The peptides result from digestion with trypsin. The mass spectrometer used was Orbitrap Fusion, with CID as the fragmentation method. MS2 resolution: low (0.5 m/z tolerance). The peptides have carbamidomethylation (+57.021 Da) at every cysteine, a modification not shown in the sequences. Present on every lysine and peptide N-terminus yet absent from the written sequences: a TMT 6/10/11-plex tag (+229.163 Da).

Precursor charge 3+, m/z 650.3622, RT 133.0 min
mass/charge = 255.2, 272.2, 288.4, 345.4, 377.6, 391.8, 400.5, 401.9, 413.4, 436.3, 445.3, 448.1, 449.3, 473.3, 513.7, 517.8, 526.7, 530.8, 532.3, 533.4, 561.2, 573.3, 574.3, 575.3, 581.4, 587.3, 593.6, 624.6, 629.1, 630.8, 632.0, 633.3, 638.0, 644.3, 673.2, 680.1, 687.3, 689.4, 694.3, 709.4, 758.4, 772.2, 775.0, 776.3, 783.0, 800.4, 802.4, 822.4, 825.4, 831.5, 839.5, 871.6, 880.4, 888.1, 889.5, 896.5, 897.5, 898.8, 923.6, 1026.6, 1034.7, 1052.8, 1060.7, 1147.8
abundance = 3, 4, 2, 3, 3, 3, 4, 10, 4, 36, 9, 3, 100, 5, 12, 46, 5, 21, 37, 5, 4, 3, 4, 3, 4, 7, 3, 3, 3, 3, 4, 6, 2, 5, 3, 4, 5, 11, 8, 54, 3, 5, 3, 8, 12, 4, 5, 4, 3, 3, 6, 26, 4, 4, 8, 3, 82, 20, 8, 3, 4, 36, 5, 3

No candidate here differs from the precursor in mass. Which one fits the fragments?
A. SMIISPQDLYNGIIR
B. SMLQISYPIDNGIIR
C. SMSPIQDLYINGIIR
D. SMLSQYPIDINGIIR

B

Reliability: confident, 99%
Fragment ions:
y6 687.3
y7 800.4
y8 897.5
y8(2+) 449.3
y9 1060.7
y9(2+) 530.8
y10(2+) 574.3
y11(2+) 630.8
b2 448.1
b3 561.2
b5 802.4
b5(2+) 401.9
b6 889.5
b6(2+) 445.3
b7 1052.8
b6-H2O 871.6
b7-H2O(2+) 517.8
b4 or b10(2+) 689.4